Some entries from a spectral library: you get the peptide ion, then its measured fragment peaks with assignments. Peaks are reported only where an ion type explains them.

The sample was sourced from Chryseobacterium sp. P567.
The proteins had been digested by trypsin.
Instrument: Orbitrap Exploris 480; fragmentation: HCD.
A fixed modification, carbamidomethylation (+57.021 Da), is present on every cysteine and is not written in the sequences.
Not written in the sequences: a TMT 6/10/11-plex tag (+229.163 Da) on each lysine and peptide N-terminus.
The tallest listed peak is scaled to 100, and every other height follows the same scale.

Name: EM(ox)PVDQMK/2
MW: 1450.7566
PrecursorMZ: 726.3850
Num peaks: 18
230.170 10 tag ion
331.218 6 a_1
359.213 9 b_1
376.275 5 y_1
442.250 5 b_2-64
506.247 3 b_2
507.316 3 y_2
618.348 2 y_3-17
635.374 12 y_3
638.371 2 b_4-64
694.386 100 precursor-64^2
750.401 4 y_4
753.397 10 b_5-64
817.394 3 b_5
881.455 2 b_6-64
946.522 10 y_6
1012.496 2 b_7-64
1029.558 5 y_7-64
Reliability: almost certain

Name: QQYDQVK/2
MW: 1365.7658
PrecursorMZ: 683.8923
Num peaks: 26
230.170 100 tag ion
330.234 25 a_1
358.229 56 b_1
376.276 65 y_1
407.156 2 internal-QYD
458.291 9 a_2
475.344 22 y_2
486.287 38 b_2
535.215 3 internal-QYDQ
585.393 5 y_3-18
586.376 15 y_3-17
603.403 62 y_3
621.355 11 a_3
649.351 19 b_3
674.883 12 precursor-18^2
675.378 45 precursor-17^2
718.429 25 y_4
747.354 6 b_4-17
764.377 75 b_4
864.435 10 a_5
875.410 3 b_5-17
881.493 30 y_5
892.436 40 b_5
963.509 7 a_6
991.505 32 b_6
1009.547 39 y_6
Reliability: almost certain

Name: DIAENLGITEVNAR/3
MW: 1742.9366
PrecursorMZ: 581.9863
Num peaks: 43
143.118 12 internal-LG-28
158.092 7 y_1-17
171.113 2 internal-LG
175.119 17 y_1
197.128 2 internal-IT-18
201.087 2 internal-AE
203.102 5 internal-TE-28
215.139 3 internal-IT
226.082 7 internal-EN-18
229.129 3 y_2-17
230.170 8 tag ion
231.097 12 internal-TE
244.093 4 internal-EN
246.156 4 y_2
272.161 2 internal-GIT
285.156 2 internal-NLG
330.166 2 internal-TEV
343.173 8 y_3-17
345.199 11 b_1
360.199 11 y_3
430.287 5 a_2
442.241 4 y_4-17
458.281 25 b_2
459.267 32 y_4
501.324 3 a_3
529.318 46 b_3
570.300 4 y_5-18
588.310 28 y_5
630.365 6 a_4
658.361 56 b_4
689.357 89 y_6
744.409 12 a_5
754.391 3 b_5-18
772.403 100 b_5
802.441 19 y_7
841.452 4 y_8-18
842.441 2 y_8-17
857.488 4 a_6
859.462 59 y_8
885.488 9 b_6
925.482 9 b_7-17
942.509 43 b_7
972.542 4 y_9
Reliability: almost certain

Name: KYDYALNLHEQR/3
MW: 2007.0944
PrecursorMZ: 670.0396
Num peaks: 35
110.071 34 immonium H
158.092 5 y_1-17
175.119 22 y_1
230.170 21 tag ion
267.108 5 internal-HE
285.143 4 y_4^2
286.150 4 y_2-17
294.217 7 b_1^2
303.177 37 y_2
375.749 4 b_2^2
432.220 7 y_3
433.262 100 b_3^2
514.794 17 b_4^2
550.312 27 b_5^2
552.251 4 y_4-17
569.274 15 y_4
587.427 3 b_1
606.855 20 b_6^2
663.876 47 b_7^2
664.030 4 precursor-18^3
682.362 9 y_5
720.418 17 b_8^2
779.378 4 y_6-17
788.946 5 b_9^2
796.404 17 y_6
853.468 8 b_10^2
865.517 7 b_3
909.487 14 y_7
980.524 9 y_8
1099.619 5 b_5
1143.589 28 y_9
1258.613 4 y_10
1326.742 6 b_7
1421.674 5 y_11
1439.829 3 b_8
Reliability: almost certain

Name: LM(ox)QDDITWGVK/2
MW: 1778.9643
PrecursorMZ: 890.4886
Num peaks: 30
230.170 100 tag ion
315.259 37 a_1
343.254 39 b_1
376.275 72 y_1
426.291 12 b_2-64
475.343 17 y_2
490.289 7 b_2
532.365 47 y_3
554.349 7 b_3-64
669.376 24 b_4-64
718.444 31 y_4
733.374 7 b_4
784.402 42 b_5-64
819.491 24 y_5
848.400 16 b_5
858.489 53 precursor-64^2
881.983 10 precursor-17^2
897.485 12 b_6-64
898.489 12 b_6-64 13C
932.573 19 y_6
998.533 13 b_7-64
999.537 14 b_7-64 13C
1047.602 16 y_7
1062.532 6 b_7
1063.532 6 b_7 13C
1184.611 6 b_8-64
1185.615 9 b_8-64 13C
1241.630 6 b_9-64
1340.703 6 b_10-64
1373.725 8 y_10-64
Reliability: almost certain